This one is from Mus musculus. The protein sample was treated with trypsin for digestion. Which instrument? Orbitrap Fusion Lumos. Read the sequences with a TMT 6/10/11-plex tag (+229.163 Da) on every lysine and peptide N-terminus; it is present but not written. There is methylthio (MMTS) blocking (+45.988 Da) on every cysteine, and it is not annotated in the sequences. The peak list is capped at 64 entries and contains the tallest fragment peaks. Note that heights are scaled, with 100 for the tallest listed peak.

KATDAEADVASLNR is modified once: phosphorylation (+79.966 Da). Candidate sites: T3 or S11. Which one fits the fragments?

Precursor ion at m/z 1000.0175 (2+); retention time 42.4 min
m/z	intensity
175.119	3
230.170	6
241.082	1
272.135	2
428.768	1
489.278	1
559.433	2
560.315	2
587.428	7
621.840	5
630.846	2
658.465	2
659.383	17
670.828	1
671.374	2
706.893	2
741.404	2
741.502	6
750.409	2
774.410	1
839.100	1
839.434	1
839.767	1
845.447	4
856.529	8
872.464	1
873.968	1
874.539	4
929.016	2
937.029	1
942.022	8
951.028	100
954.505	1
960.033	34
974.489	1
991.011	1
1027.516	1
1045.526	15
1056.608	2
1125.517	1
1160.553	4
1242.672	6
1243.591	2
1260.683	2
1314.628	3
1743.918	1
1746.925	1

The site of modification is T3; the peptide is KAT(ph)DAEADVASLNR. There is a fit between y(6) at 659.383, y(10) at 1045.526 and y(11) at 1160.553 and T3, and none between y(6) at 659.383, y(10) at 1045.526 and y(11) at 1160.553 and S11.

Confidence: 99%
Marked peaks: y(1) at 175.119, y(4) at 489.278, y(5) at 560.315, y(6) at 659.383, y(7) at 774.410, y(8) at 845.447, y(9) at 974.489, y(10) at 1045.526, y(11) at 1160.553, b(1) at 587.428, b(2) at 658.465, b(4) at 954.505, b(8)²⁺ at 670.828, y(2)-NH3 at 272.135, y(10)-H2O at 1027.516, y(12)-H3PO4 at 1243.591, y(13)-H3PO4 at 1314.628, b(3)-H3PO4 at 741.502, b(4)-H3PO4 at 856.529, b(6)-H3PO4 at 1056.608, b(8)-H3PO4 at 1242.672, b(8)-H3PO4²⁺ at 621.840, b(9)-H3PO4²⁺ at 671.374, b(10)-H3PO4²⁺ at 706.893, b(11)-H3PO4²⁺ at 750.409, a(1) at 559.433, precursor-H3PO4²⁺ at 951.028, precursor-H2O²⁺ at 991.011, intact tag at 230.170